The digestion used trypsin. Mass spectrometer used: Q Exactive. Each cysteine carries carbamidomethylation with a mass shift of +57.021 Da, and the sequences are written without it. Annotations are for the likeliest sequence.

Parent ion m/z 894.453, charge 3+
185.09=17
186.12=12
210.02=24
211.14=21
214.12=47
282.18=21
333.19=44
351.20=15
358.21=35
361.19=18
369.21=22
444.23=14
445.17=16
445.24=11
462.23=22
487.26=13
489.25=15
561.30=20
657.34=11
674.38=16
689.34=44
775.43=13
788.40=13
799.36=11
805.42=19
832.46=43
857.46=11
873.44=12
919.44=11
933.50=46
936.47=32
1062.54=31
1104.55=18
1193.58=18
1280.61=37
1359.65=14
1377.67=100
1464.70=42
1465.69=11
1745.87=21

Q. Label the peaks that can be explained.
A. y2 +WK = 333.19; y3 +E = 462.23; y4 +V = 561.30; y5 +I = 674.38; y6 +T = 775.43; y7 +G = 832.46; y8 +T = 933.50; y9 +E = 1062.54; y10 +M = 1193.58; y11 +S = 1280.61; y12 +P = 1377.67; y12^2+ = 689.34; y13 +S = 1464.70; y16 +PAL = 1745.87; y16^2+ = 873.44; b2 +VN = 214.12; b3 +F = 361.19; b7 = 805.42; b8 +M = 936.47; b10 +PA = 1104.55; y3-H2O = 444.23; y12-H2O = 1359.65; b7-NH3 = 788.40; b8-NH3 = 919.44; a2 = 186.12; internal SP = 185.09; internal PL = 211.14; internal PAL = 282.18; internal PLF = 358.21; internal PALS = 369.21; internal PSME = 445.17; internal FSPL = 445.24; internal PLFM = 489.25; internal PLFMPA = 657.34

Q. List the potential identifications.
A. VNFSPLFMPALSPSMETGTIVEWK
Conf.: 0.99

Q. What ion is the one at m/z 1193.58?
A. The ion y10 accounts for m/z 1193.58: the last 10 residues (METGTIVEWK), charge 1+.